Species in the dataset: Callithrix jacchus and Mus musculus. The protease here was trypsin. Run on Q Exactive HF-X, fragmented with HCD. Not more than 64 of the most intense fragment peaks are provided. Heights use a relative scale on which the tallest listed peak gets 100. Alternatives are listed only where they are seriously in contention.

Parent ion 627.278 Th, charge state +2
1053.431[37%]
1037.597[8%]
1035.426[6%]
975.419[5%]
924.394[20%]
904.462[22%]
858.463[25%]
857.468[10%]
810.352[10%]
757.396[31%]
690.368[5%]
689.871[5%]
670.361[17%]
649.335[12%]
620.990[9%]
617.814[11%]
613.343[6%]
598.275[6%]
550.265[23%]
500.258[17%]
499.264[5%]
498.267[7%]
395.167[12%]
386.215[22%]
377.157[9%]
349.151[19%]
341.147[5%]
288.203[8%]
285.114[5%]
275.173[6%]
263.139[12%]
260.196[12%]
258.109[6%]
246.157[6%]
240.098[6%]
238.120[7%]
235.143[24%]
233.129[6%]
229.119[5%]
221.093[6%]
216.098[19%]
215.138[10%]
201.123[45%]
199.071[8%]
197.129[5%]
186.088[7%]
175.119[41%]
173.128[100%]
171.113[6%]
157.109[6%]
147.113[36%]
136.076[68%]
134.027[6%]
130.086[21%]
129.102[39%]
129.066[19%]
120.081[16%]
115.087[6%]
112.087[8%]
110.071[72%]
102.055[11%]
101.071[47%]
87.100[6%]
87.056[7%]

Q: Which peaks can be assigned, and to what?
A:
173.13 → a2
201.12 → b2
175.12 → y1
1053.43 → y8
550.27 → y4
924.39 → y7
649.34 → y5
102.06 → E immonium
810.35 → y6
288.20 → y2
112.09 → R-NH3 immonium
87.06 → N immonium
157.11 → y1-H2O
1035.43 → y8-H2O

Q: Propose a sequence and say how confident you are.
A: TVENC[Carboxymethyl]VC[Carboxymethyl]TLR
Est. probability: 0.99

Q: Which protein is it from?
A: Plakophilin-4 (Pkp4, Q68FH0, Mus musculus), residues 737 to 746 (other genes whose proteins hold it: 1).